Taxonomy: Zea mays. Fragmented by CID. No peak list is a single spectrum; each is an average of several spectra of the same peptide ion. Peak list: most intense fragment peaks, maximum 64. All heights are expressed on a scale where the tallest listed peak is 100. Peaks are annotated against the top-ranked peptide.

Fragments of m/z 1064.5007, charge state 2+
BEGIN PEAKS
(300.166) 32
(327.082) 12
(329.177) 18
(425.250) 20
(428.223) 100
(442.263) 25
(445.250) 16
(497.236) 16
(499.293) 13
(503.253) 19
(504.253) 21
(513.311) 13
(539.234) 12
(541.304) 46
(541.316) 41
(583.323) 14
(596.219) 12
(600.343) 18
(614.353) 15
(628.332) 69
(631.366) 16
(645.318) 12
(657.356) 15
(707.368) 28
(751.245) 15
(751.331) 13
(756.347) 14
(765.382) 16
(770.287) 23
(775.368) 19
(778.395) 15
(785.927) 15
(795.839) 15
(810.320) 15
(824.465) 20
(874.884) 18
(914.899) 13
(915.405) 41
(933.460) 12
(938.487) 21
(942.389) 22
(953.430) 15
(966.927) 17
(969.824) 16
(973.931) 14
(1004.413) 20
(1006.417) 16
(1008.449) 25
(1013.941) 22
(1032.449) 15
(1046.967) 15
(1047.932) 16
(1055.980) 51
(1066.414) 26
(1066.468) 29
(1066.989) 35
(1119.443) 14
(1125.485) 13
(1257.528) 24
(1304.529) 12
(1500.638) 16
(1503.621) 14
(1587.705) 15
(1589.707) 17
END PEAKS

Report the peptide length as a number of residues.
It contains 20 residues.

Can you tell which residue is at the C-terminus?
Lysine (K).

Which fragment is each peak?
| m/z | ion |
|---|---|
| 503.253 | y5 |
| 645.318 | y7 +AA |
| 1004.413 | y10 +DDE |
| 1119.443 | y11 +D |
| 1304.529 | y13 +NA |
| 1500.638 | y15 +PV |
| 1587.705 | y16 +S |
| 914.899 | y18++ +QL |
| 300.166 | b2 +IW |
| 428.223 | b3 +Q |
| 541.316 | b4 +L |
| 628.332 | b5 +S |
| 824.465 | b7 +PV |
| 938.487 | b8 +N |
| 756.347 | y8-H2O |
| 707.368 | b6-H2O |
| 513.311 | a4 |
| 600.343 | a5 |
| 1055.980 | prec-NH3++ |
| 329.177 | internal-QLS |
| 497.236 | internal-PVNAD |

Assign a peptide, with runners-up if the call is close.
IWQLSPVNADDDEAANANGK
Posterior probability: 99%

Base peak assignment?
m/z 428.223 represents b3, namely the first 3 residues (IWQ), charge 1+.

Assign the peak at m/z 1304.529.
At m/z 1304.529 the ion is y13, which denotes the last 13 residues (NADDDEAANANGK), charge 1+.

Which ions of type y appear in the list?
y5, y7, y10, y11, y13, y15, y16 and y18.